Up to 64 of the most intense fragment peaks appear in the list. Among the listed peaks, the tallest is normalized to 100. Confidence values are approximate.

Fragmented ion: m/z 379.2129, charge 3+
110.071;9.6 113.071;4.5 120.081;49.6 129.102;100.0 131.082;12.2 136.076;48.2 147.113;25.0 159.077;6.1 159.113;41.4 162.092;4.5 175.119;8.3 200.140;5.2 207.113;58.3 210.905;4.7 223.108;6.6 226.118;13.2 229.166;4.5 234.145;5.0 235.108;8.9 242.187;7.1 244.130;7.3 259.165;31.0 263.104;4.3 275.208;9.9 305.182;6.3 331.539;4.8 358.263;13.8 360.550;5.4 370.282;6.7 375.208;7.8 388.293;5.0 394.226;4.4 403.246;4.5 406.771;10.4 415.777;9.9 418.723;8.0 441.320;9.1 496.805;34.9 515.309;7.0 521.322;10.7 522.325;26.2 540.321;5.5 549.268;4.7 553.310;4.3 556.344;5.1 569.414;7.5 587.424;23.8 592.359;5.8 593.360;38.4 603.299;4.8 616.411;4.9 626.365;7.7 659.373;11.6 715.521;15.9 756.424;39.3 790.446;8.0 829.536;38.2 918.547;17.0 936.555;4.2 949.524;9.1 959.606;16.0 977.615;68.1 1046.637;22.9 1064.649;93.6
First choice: SVISHQHLSK - 90%
Monoisotopic mass: 1134.6146 Da
Precursor error: +2.0 ppm
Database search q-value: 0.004
Organism: Homo sapiens
Order not fixed by the main ion series: S1-V2, H5-L8
Marked peaks:
129.10 → y1-H2O+
159.11 → a2+
147.11 → y1+
110.07 → imm(H)
949.52 → y8+
418.72 → y7++
375.21 → y6++
234.15 → y2+
Likely also present: ASFDKAKLKK, 3+, precursor 379.23. Ions: b2+ 159.08, y2+ 275.21, y3+ 388.29, b5+ 549.27, y5+ 587.42, y6+ 715.52, y8+ 977.62, y9+ 1064.65

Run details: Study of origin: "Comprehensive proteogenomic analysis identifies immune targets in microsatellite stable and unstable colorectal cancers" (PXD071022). The sample under study is from Homo sapiens. Conditions of this sample: material: primary tumor tissue (colon); clinical group: colorectal adenocarcinoma; extract: HLA class I peptides (W6/32 immunoprecipitation). These are peptides measured without any protease digest. The instrument was Orbitrap Ascend.